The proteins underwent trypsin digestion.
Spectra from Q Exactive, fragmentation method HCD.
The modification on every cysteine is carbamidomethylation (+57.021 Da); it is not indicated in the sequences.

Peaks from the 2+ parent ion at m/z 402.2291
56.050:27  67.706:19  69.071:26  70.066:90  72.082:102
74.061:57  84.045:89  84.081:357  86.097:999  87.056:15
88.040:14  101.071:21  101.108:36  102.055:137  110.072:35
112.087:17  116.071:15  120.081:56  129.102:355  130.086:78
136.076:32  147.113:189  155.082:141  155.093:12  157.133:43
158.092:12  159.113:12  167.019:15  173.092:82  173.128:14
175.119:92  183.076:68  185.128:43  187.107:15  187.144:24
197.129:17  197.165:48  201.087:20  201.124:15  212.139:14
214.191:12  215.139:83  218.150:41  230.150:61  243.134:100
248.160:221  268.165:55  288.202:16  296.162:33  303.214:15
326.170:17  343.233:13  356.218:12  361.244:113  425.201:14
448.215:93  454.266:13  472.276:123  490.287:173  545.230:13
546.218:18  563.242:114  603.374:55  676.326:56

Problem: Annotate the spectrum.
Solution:
147.113,y1 +K
248.160,y2 +T
361.244,y3 +L
490.287,y4 +E
603.374,y5 +I
201.087,b2 +EA
129.102,y1-H2O
130.086,y1-NH3
230.150,y2-H2O
343.233,y3-H2O
472.276,y4-H2O
183.076,b2-H2O
296.162,b3-H2O
425.201,b4-H2O
102.055,a1
173.092,a2
157.133,internal AI-CO
185.128,internal AI
187.144,internal LT-CO
197.129,internal LT-H2O
215.139,internal LT
243.134,internal IE
356.218,internal IEL
74.061,imm. T
84.045,imm. E-H2O
84.081,imm. K-NH3
86.097,imm. L/I
101.108,imm. K

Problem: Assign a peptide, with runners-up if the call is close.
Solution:
  EAIELTK | near certain

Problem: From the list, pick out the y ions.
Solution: y1, y2, y3, y4 and y5.

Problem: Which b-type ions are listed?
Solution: b2.

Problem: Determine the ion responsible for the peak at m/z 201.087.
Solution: For m/z 201.087, the assignment is b2: the first 2 residues (EA), charge 1+.

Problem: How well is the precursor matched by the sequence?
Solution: theoretical_mz=402.2291; error=0.0 ppm.